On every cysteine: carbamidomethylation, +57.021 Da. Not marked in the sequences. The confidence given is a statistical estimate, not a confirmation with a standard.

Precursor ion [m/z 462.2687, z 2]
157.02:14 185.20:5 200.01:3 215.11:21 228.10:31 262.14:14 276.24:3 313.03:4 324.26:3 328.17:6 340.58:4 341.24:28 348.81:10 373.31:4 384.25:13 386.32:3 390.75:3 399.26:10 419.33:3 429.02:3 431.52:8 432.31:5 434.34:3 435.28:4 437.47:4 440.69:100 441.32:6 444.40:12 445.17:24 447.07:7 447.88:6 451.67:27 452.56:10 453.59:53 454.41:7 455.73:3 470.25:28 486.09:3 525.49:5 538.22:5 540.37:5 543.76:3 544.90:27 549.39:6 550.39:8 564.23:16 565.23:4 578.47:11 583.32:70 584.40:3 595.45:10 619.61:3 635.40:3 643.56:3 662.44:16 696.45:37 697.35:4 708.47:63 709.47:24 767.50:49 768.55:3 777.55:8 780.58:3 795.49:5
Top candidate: [Carbamyl]-IALIAHDK
Est. probability: 80%
Not ruled out: anything else (20%)
Precursor neutral mass: 922.523 Da
Ions assigned: 157.02 is b1, 228.10 is b2, 262.14 is y2, 341.24 is b3, 348.81 is y6++, 384.25 is y7++, 399.26 is y3, 453.59 is parent-H2O++, 470.25 is y4, 525.49 is b5, 583.32 is y5, 584.40 is y5 13C, 662.44 is b6, 696.45 is y6, 697.35 is y6 13C, 767.50 is y7, 768.55 is y7 13C, 777.55 is b7

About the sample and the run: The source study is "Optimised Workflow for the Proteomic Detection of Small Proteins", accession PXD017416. Species: Bacillus subtilis subsp. subtilis str. 168. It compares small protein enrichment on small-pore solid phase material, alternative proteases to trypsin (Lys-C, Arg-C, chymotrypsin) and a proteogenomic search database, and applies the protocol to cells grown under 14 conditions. Sample conditions: strain: 168 trp+; material: cells; extract: Lys-C digest; method: LTQ Orbitrap Elite, CID. Cleavage enzyme: trypsin. Ions fragmented via CID. MS2 resolution: low (0.5 m/z tolerance).